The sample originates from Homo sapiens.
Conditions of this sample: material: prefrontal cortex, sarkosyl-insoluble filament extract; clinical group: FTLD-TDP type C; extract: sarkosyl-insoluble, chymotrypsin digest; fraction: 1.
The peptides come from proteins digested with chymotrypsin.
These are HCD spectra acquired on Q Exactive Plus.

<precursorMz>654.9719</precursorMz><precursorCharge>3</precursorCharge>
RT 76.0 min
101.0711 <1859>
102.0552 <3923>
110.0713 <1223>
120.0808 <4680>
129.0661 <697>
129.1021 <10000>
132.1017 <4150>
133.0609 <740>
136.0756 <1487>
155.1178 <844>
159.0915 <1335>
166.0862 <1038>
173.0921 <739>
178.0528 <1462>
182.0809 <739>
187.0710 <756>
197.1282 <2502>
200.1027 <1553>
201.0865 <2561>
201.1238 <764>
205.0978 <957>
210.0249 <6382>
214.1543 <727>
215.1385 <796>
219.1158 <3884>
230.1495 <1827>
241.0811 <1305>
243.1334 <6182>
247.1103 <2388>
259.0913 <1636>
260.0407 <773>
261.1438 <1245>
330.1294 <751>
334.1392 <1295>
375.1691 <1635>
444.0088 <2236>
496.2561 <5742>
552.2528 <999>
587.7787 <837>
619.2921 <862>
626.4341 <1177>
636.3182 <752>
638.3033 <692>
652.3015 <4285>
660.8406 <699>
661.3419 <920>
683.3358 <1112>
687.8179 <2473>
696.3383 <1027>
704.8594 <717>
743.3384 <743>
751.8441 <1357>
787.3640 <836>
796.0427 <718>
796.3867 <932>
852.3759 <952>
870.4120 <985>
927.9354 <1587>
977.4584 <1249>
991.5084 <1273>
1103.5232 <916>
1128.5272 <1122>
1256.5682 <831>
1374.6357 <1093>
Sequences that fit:
1) M[+15.9949]VQN[+0.9840]GLSRAEAEAQAEEL (0.50)
Labelled peaks: 132.1017 y1; 261.1438 y2; 247.1103 b2; 375.1691 b3; 1103.5232 b10; 587.7787 b11^2; 652.3015 b12^2; 1374.6357 b13; 687.8179 b13^2; 751.8441 b14^2; 787.3640 b15^2; 243.1334 y2-H2O; 683.3358 b7-CH4SO; 743.3384 b14-NH3^2; 219.1158 a2; 330.1294 internal-EAE; 101.0711 immonium Q; 102.0552 immonium E